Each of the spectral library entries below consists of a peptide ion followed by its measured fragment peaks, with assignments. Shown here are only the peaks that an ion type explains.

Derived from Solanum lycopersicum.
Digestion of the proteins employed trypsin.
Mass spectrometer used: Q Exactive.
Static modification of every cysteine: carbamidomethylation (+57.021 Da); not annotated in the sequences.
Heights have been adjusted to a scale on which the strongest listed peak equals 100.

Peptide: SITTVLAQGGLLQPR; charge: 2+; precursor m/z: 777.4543
```
143.118 -> 7 int(GL-CO)
171.113 -> 7 int(GL)
173.129 -> 33 a2+
175.119 -> 9 y1+
201.123 -> 34 b2+
272.172 -> 53 y2+
284.160 -> 21 b3-H2O+
302.171 -> 11 b3+
385.208 -> 40 b4-H2O+
400.231 -> 15 y3+
403.219 -> 6 b4+
484.275 -> 25 b5-H2O+
513.314 -> 11 y4+
683.424 -> 14 y6+
740.442 -> 63 y7+
851.477 -> 8 y8-NH3+
868.499 -> 55 y8+
939.537 -> 96 y9+
1052.623 -> 100 y10+
1151.695 -> 21 y11+
1252.740 -> 10 y12+
1353.775 -> 11 y13+
```
ID confidence: 0.99

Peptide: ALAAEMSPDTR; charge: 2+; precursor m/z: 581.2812
```
115.087 -> 12 int(AA-CO)
143.081 -> 25 int(AA)
157.134 -> 98 a2+
175.119 -> 29 y1+
185.092 -> 11 int(SP)
185.129 -> 100 b2+
213.087 -> 31 int(PD)
256.165 -> 38 b3+
276.166 -> 84 y2+
575.279 -> 31 y5+
706.320 -> 54 y6+
835.361 -> 45 y7+
906.395 -> 47 y8+
977.439 -> 67 y9+
```
ID confidence: 0.99

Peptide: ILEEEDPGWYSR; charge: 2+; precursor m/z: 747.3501
```
136.076 -> 2 imm. Y
175.119 -> 8 y1+
199.180 -> 41 a2+
213.087 -> 2 int(DP)
215.140 -> 3 int(LE-CO)
227.175 -> 20 b2+
231.098 -> 2 int(EE-CO)
241.082 -> 7 int(EE-H2O)
243.134 -> 6 int(LE)
259.093 -> 8 int(EE)
262.152 -> 5 y2+
356.220 -> 2 b3+
372.179 -> 2 int(LEE)
383.189 -> 5 y6++
425.215 -> 8 y3+
668.310 -> 6 y5+
765.368 -> 100 y6+
880.397 -> 10 y7+
1009.439 -> 9 y8+
1138.476 -> 14 y9+
1249.503 -> 6 y10-H2O+
1267.521 -> 26 y10+
1380.620 -> 6 y11+
```
ID confidence: 0.99

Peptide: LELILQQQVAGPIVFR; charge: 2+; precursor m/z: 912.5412
```
120.081 -> 13 imm. F
175.119 -> 37 y1+
199.181 -> 27 int(LI-CO)
215.140 -> 14 a2+
227.176 -> 14 int(LI)
242.151 -> 10 int(LQ)
243.133 -> 100 b2+
322.187 -> 13 y2+
356.218 -> 90 b3+
421.255 -> 8 y3+
441.310 -> 11 a4+
469.302 -> 29 b4+
498.265 -> 10 int(LQQQ)
631.392 -> 12 y5+
688.419 -> 60 y6+
759.453 -> 90 y7+
858.526 -> 47 y8+
986.580 -> 61 y9+
1114.636 -> 73 y10+
1242.697 -> 69 y11+
1355.779 -> 71 y12+
```
ID confidence: 0.99

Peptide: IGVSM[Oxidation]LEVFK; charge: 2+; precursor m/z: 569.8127
```
120.081 -> 77 imm. F
129.102 -> 100 y1-H2O+
130.086 -> 29 y1-NH3+
143.118 -> 35 a2+
147.113 -> 42 y1+
157.098 -> 8 int(GV)
171.113 -> 74 b2+
235.075 -> 14 int(SM[Oxidation])
261.128 -> 10 int(M[Oxidation]L)
270.180 -> 15 b3+
294.182 -> 47 y2+
348.158 -> 9 int(SM[Oxidation]L)
393.251 -> 40 y3+
522.293 -> 10 y4+
635.379 -> 37 y5+
805.448 -> 86 y7-CH4SO+
869.443 -> 92 y7+
961.537 -> 68 y9-CH4SO+
1025.533 -> 53 y9+
```
ID confidence: 0.99